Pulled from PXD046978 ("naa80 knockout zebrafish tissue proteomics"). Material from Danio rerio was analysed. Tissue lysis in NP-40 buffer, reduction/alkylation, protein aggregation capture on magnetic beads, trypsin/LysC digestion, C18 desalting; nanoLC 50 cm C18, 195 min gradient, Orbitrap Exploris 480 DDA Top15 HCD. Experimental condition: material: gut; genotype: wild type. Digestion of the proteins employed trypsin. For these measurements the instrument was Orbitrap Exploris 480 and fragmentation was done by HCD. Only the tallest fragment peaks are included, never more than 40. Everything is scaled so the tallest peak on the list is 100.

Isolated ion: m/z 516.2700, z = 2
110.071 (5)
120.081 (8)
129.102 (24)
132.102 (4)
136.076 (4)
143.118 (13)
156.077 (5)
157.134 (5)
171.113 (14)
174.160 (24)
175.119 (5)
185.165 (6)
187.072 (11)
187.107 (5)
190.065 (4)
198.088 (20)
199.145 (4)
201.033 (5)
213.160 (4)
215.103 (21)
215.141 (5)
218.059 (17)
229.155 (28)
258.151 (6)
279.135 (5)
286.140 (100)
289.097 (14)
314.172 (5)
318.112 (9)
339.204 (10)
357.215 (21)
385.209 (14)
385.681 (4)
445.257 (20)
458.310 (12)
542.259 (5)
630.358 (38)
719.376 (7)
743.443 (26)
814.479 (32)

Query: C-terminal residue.
Arginine, symbol R.

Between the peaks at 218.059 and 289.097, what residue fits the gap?
The difference is 71.038, which corresponds to alanine (A), residue mass 71.037.

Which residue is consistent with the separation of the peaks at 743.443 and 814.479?
Gap of 71.036 observed, consistent with residue mass 71.037 for alanine (A).

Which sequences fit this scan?
1. GC(+57.02)ALGDIVAR (99%)

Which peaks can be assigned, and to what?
[(175.12, "y1"), (190.07, "a2"), (218.06, "b2"), (286.14, "LGD internal"), (289.10, "b3"), (385.21, "GDIV internal"), (458.31, "y4"), (630.36, "y6"), (743.44, "y7"), (814.48, "y8")]